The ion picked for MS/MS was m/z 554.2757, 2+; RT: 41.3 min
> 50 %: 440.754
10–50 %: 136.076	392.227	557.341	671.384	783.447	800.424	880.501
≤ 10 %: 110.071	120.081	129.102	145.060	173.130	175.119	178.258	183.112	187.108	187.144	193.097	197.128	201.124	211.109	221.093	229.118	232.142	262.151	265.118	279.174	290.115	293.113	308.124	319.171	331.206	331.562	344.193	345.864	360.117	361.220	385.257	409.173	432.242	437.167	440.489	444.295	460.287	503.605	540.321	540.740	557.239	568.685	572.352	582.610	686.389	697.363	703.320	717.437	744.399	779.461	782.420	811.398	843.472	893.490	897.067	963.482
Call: SGYENPVVSR
How sure: firm, 99%
Other contenders: none
Monoisotopic mass: 1106.5356 Da
Intensity explained: 38%
Bonds covered: 8 of 9
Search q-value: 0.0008
Protein match: Prolyl 4-hydroxylase subunit alpha-1 (P4HA1, P13674)
Organism: Homo sapiens
Precursor neutral mass: 1106.537 Da
Marked peaks:
  136.076 immonium Y
  145.060 b2
  175.119 y1
  262.151 y2
  279.174 y5²⁺
  290.115 b3-H2O
  308.124 b3
  344.193 y3-NH3
  361.220 y3
  409.173 a4
  437.167 b4
  460.287 y4
  557.341 y5
  671.384 y6
  782.420 y7-H2O
  800.424 y7
  963.482 y8

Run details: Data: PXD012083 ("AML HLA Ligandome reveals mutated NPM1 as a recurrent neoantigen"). The sample originates from Homo sapiens. The study profiles HLA class I and class II (HLA-DR) ligandomes of primary acute myeloid leukemia tumor samples and two AML cell lines to look for endogenous neoantigens from recurrent shared mutations such as NPM1. Thirteen patient PBMC samples were each measured three times with complementary acquisition methods on an Orbitrap Elite, and the cell lines were measured on a Fusion Lumos. Experimental condition: clinical group: acute myeloid leukemia; extract: HLA-bound peptides (immunoprecipitation). Data were acquired on peptides that had not been treated with a protease. Fragmentation type: HCD.